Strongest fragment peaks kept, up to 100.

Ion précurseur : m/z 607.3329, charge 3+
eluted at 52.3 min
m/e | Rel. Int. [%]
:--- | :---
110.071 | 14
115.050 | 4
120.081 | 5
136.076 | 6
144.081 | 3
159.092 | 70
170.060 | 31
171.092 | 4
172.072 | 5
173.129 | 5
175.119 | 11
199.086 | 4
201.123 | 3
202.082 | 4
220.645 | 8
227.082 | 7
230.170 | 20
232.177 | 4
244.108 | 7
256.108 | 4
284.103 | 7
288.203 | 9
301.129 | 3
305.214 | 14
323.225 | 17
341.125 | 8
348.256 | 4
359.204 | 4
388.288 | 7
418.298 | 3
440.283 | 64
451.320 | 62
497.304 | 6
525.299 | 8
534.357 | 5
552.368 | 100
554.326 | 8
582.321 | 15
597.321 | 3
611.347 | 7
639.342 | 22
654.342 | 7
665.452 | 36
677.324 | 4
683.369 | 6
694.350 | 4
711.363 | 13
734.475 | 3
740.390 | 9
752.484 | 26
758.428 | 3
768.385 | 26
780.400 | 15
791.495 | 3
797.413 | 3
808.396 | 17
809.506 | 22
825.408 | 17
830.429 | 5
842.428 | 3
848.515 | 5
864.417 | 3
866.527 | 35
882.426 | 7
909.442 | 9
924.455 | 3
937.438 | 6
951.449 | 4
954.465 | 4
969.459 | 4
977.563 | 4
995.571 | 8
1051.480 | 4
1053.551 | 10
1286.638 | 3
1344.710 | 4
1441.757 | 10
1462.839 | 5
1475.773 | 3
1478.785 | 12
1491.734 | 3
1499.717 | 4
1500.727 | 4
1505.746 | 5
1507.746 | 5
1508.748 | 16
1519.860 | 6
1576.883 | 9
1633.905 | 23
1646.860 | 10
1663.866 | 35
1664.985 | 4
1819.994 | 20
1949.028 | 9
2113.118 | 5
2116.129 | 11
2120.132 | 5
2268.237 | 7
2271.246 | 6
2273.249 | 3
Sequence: (+304.21)-WGGGYEGGSLTK(+304.21)
How sure: 0.99
Modifications: a TMTpro tag on the N-terminus and a TMTpro tag on K12; Elemental formula: C70[13C]14H128N16[15N]4O24; Calculated monoisotopic mass: 1818.9761 Da; Intensity explained: 37%; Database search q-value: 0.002; Taxon: Rattus norvegicus; Order not shown by the fragments: W1-Y5
Assignments: imm Y 136.076 | imm W 159.092 | int GGG 172.072 | int GGS 202.082 | intact tag 305.214 | y1 451.320 | y2-18 534.357 | y2 552.368 | y3 665.452 | y4-18 734.475 | y4 752.484 | y5-18 791.495 | y5 809.506 | y6-18 848.515 | y6 866.527 | b6 954.465 | y7-18 977.563 | y7 995.571 | p 1819.994

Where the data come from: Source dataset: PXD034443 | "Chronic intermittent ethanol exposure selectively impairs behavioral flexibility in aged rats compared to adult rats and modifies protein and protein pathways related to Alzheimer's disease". The sample originates from Rattus norvegicus. Sample conditions: material: hippocampus; time: young adult (8 weeks old at start); tmt mix: ethanol gavage and water gavage rats; fraction: 9. Proteolysis: trypsin. Recorded on Q Exactive HF.